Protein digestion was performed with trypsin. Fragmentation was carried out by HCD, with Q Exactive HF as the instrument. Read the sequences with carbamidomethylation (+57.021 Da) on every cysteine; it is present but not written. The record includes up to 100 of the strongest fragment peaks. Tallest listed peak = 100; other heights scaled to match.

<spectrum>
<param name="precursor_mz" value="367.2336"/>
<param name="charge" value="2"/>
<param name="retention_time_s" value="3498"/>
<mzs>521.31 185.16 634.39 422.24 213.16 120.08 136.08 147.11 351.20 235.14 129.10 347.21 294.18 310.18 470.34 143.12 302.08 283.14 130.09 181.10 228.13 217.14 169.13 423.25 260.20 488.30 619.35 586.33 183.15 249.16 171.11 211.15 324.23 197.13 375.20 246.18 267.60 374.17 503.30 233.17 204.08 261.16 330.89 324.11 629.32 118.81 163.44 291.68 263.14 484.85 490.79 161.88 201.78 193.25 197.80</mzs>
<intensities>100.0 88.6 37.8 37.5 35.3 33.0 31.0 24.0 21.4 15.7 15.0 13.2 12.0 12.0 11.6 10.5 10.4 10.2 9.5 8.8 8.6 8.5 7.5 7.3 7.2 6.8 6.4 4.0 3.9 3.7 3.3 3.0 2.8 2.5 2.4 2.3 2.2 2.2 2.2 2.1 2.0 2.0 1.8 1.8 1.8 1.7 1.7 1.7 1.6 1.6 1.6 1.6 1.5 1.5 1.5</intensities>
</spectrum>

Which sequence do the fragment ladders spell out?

The precursor ion (m/z 367.2336, charge 2+) has a neutral mass of 732.453 Da.

The y ladder begins at 19.018 (water plus a proton) and is read from the C-terminus:
y1 147.11: +128.09 = K
y2 294.18: +147.07 = F
y3 351.20: +57.02 = G
y4 422.24: +71.04 = A
y5 521.31: +99.07 = V
y6 634.39: +113.08 = L/I
From the last y ion to the intact peptide (MH+): 99.07 = V

Matched to VLVAGFK, 732.453 Da calc. These steps cannot tell L from I.

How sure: confident
What each peak is: 120.08 (immonium F), 129.10 (y1-H2O+), 130.09 (y1-NH3+), 143.12 (VA-CO internal), 147.11 (y1+), 171.11 (VA internal), 185.16 (a2+), 213.16 (b2+), 228.13 (VAG internal), 261.16 (y5++), 294.18 (y2+), 351.20 (y3+), 375.20 (VAGF internal), 422.24 (y4+), 521.31 (y5+), 634.39 (y6+)